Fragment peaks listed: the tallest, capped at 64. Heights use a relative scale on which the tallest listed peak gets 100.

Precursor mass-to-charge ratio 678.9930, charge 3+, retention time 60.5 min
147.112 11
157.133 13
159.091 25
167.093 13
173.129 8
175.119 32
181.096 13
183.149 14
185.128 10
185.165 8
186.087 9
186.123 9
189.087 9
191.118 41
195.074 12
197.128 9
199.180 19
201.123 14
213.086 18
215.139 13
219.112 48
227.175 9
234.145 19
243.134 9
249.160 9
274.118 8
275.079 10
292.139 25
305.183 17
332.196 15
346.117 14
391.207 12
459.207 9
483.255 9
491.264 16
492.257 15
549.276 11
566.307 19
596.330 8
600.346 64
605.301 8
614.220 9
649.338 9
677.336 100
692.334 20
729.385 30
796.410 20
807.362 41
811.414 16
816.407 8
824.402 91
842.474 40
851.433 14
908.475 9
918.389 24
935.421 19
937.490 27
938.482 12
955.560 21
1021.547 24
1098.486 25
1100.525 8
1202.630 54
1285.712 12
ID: (cam)-HPVTGQFLYQDSNWASK
How sure: weak, 45%
Runners-up: H(cam)PVTGQFLYQDSNWASK (very weak, 25%)
Observed mass: 2033.957 Da
Peak annotations for the first candidate:
- y(1), 147.112
- y(2), 234.145
- y(3), 305.183
- y(4), 491.264
- y(5), 605.301
- y(6), 692.334
- y(7), 807.362
- y(8), 935.421
- y(9), 1098.486
- b(2), 292.139
- b(3), 391.207
- b(4), 492.257
- b(5), 549.276
- b(6), 677.336
- b(7), 824.402
- b(8), 937.490
- y(8)-NH3, 918.389
- y(8)-H2O 2+, 459.207
- a(1), 167.093
- a(6), 649.338
- a(7), 796.410
- int(VT-CO), 173.129
- int(GQ), 186.087
- int(PV), 197.128
- int(VT), 201.123
- int(PVTGQ), 483.255
- Imm-W, 159.091

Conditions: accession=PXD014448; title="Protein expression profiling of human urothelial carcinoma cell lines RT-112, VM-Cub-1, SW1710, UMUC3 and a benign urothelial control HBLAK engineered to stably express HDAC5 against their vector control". The biological source of the sample is Homo sapiens. Sample details: strain: VM-CUB-1; material: cultured cells; genotype: empty vector control; health: urothelial carcinoma; medium: DMEM GlutaMAX with 10% fetal calf serum. Proteins were subjected to digestion with trypsin. Fragmentation: HCD; instrument: Q Exactive.